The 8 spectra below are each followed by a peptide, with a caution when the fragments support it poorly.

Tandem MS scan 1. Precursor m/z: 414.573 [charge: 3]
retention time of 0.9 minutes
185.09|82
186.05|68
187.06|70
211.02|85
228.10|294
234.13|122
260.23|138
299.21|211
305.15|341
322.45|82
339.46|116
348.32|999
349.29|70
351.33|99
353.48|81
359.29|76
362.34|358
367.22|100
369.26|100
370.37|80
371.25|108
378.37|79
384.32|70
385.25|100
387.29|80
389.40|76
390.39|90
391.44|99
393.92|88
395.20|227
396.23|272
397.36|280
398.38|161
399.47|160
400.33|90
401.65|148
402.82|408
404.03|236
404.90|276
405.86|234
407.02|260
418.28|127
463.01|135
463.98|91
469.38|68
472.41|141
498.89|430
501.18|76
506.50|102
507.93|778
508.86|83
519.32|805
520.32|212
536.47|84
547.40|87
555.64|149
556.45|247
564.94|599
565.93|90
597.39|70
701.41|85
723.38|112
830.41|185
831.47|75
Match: INALET[Dehydrated]VTIASK (leaning, 70%); else INALE[Dehydrated]TVTIASK (doubtful, 15%)
Observed mass: 1240.697 Da
Peaks accounted for (best match):
- b2, 228.10
- y2, 234.13
- y5++, 260.23
- b3, 299.21
- y3, 305.15
- y7++, 351.33
- b7++, 362.34
- a4, 384.32
- b4-NH3, 395.20
- y4, 418.28
- b9++, 469.38
- y9++, 472.41
- y10-H2O++, 498.89
- y5-H2O, 501.18
- y10++, 507.93
- y5, 519.32
- y5 isotope, 520.32
- y11++, 564.94
- y7, 701.41
- b7, 723.38
- y8, 830.41
- y8 isotope, 831.47

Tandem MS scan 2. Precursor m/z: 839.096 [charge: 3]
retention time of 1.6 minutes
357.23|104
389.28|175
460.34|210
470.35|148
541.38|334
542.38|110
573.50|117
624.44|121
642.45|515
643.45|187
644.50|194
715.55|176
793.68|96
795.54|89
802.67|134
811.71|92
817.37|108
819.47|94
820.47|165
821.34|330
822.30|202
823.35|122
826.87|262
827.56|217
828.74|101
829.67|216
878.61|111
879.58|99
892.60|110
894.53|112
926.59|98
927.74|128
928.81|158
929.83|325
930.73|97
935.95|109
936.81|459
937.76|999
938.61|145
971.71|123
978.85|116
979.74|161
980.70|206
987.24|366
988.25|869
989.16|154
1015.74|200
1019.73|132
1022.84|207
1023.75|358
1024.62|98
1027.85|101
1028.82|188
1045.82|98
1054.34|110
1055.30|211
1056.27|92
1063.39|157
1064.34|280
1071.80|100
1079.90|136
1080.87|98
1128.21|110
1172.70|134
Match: DIQLATP[Oxidation]PQVGEAATEYAALAELK (doubtful, 30%); else DIQLATPP[Oxidation]QVGEAATEYAALAELK (doubtful, 30%)
Observed mass: 2514.266 Da
Peaks accounted for (best match):
- b3, 357.23
- y3, 389.28
- y4, 460.34
- b4, 470.35
- b5, 541.38
- b5 isotope, 542.38
- y5, 573.50
- b6-H2O or b12-H2O++, 624.44
- b6, 642.45
- b6 isotope, 643.45
- y6, 644.50
- y7, 715.55
- b16++, 819.47
- y8, 878.61
- b18-H2O++, 927.74
- b18++, 936.81
- y18++, 937.76
- y19++, 988.25
- b20-H2O++, 1019.73
- y20++, 1023.75
- b20++, 1028.82
- b21-H2O++, 1055.30
- b21++, 1064.34

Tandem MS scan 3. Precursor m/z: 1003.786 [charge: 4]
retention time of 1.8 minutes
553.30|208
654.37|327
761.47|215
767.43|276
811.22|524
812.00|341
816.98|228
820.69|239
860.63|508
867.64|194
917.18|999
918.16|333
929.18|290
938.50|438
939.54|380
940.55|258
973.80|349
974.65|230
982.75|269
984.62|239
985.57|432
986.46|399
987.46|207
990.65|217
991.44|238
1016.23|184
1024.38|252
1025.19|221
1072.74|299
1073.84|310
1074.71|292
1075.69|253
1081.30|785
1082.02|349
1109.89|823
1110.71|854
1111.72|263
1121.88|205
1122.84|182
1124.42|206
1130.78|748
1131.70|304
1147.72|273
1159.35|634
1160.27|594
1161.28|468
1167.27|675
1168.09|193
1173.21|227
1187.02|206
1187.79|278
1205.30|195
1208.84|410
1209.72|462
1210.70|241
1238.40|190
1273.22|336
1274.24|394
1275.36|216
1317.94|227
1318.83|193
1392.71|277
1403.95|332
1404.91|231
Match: QEAALGAGAAHSEALNFIVNTILAQKPELSAQLTAIGHR at M+1 (leaning, 80%)
Observed mass: 4011.115 Da (M+1 peak)
Peaks accounted for:
- y5, 553.30
- y6, 654.37
- y7, 767.43
- y16++, 860.63
- y19++, 1024.38
- y20++, 1081.30
- y32+++, 1124.42
- y21++, 1130.78
- y34+++, 1167.27
- b24-H2O++, 1173.21
- y24++, 1317.94
- y13, 1392.71

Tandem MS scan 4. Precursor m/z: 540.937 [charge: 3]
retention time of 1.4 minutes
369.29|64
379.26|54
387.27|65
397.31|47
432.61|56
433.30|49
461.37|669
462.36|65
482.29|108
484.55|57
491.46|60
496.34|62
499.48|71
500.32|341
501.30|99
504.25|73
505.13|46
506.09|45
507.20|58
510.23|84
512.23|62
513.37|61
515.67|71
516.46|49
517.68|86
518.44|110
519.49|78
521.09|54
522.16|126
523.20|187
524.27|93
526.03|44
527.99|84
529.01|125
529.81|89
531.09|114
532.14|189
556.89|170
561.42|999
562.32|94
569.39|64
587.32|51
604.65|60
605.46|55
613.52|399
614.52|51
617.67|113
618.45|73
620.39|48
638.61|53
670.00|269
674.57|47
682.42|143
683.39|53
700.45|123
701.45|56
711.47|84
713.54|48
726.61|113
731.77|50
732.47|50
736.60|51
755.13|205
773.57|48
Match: SADLISIGPMLQGM[Dioxidation]R (fairly confident, 85%)
Observed mass: 1619.789 Da | Stretches of unproven order: S1-L4, G8-L11, G13-R15
Peaks accounted for:
- b4, 387.27
- y8++, 461.37
- b5-H2O, 482.29
- b5, 500.32
- b5 isotope, 501.30
- y9++, 517.68
- y4, 523.20
- y10++, 561.42
- b6, 587.32
- b12++, 613.52
- b7-H2O, 682.42
- b7-H2O isotope, 683.39
- b7, 700.45
- b7 isotope, 701.45

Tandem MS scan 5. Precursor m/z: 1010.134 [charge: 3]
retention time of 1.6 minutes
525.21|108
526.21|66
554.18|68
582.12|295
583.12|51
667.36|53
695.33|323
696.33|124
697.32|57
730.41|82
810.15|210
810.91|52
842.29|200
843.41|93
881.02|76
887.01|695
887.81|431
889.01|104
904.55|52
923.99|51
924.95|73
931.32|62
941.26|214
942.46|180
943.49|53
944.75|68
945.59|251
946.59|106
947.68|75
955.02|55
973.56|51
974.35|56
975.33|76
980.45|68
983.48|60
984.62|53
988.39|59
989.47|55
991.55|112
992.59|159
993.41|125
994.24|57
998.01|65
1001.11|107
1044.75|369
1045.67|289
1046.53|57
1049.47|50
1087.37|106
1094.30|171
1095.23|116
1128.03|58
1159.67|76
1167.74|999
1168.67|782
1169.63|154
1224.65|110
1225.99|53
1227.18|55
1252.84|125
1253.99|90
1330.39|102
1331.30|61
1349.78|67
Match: C[Pyro-carbamidomethyl]LNPGGIFVAQNGVC[Carbamidomethyl]FLQQDEALDSHR (doubtful, 20%); else C[Pyro-carbamidomethyl]LNPGGIFVAQNGVC[Carbamidomethyl]FLQQDEAIDSHR (doubtful, 20%)
Observed mass: 3027.380 Da
Peaks accounted for (best match):
- b5, 525.21
- b6, 582.12
- b6 isotope, 583.12
- b7, 695.33
- b7 isotope, 696.33
- y13++, 810.15
- b8, 842.29
- b8 isotope, 843.41
- y24+++, 887.01
- b9, 941.26
- y18++, 1044.75
- y19++, 1094.30
- y20++, 1167.74
- y22++, 1252.84

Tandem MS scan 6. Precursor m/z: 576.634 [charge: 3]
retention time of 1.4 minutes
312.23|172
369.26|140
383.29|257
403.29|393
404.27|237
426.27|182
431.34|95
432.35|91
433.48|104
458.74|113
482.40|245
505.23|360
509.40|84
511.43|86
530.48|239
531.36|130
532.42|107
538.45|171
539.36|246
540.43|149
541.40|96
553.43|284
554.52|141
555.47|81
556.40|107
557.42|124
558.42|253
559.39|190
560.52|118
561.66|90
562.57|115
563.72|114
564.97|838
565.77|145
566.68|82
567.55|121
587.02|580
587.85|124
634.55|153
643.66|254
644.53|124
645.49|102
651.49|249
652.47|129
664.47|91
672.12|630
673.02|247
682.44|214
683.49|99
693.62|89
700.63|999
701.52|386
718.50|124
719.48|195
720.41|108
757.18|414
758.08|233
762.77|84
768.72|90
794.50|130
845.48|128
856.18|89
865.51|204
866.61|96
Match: QSLGGLIE[Methyl]AYEAVAHR (fairly confident, 90%)
Observed mass: 1726.880 Da | Stretches of unproven order: Q1-S2, E8-A9, H15-R16
Peaks accounted for:
- y2, 312.23
- b4-NH3, 369.26
- y3, 383.29
- b5-NH3, 426.27
- y4, 482.40
- y14+++, 505.23
- y9++, 530.48
- b6-NH3, 539.36
- y5, 553.43
- b6, 556.40
- y10++, 587.02
- y11++, 643.66
- b7-H2O, 651.49
- y12++, 672.12
- y6, 682.44
- y6 isotope, 683.49
- y13++, 700.63
- y14++, 757.18
- y7, 845.48

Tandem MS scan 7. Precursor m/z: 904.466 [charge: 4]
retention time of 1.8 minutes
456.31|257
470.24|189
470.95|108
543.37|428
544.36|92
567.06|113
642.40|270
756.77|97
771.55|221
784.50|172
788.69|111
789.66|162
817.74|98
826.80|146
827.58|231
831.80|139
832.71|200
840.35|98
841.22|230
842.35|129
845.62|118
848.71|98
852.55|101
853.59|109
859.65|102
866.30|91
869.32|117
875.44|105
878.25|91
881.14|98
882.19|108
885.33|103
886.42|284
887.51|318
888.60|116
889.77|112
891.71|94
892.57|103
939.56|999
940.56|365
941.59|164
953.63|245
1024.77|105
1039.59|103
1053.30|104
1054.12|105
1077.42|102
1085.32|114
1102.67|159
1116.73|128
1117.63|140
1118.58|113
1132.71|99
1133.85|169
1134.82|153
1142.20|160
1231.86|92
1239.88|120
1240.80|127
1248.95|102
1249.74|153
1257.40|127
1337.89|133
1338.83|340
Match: no peptide assigned
Observed mass: 3613.835 Da

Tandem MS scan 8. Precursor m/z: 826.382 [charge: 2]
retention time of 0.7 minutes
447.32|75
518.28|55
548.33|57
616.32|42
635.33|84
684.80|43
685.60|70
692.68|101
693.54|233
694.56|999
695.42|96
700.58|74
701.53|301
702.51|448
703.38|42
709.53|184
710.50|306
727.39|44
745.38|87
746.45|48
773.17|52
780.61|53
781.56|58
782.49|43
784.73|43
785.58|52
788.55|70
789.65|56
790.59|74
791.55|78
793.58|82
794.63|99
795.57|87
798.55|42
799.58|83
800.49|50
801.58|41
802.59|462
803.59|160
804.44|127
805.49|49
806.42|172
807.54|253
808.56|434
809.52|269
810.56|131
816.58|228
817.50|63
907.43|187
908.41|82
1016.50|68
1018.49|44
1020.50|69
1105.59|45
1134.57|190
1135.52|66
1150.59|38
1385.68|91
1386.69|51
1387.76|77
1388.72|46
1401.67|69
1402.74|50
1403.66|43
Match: TM[Oxidation]P[Oxidation]GVNLTGNSTSGQR (leaning, 70%)
Observed mass: 1650.749 Da
Peaks accounted for:
- y4, 447.32
- b5, 518.28
- y5, 548.33
- y6, 635.33
- y14-H2O++, 693.54
- y14++, 702.51
- b7-H2O, 727.39
- b7, 745.38
- b7 isotope, 746.45
- y8, 806.42
- y9, 907.43
- y9 isotope, 908.41
- y10, 1020.50
- y11, 1134.57
- y11 isotope, 1135.52
- y14-H2O, 1385.68

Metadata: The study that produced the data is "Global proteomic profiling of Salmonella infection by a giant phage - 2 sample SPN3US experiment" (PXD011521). Digestion of the proteins employed trypsin. These spectra were measured on LTQ Orbitrap Velos. Fragment tolerance: 0.5 m/z.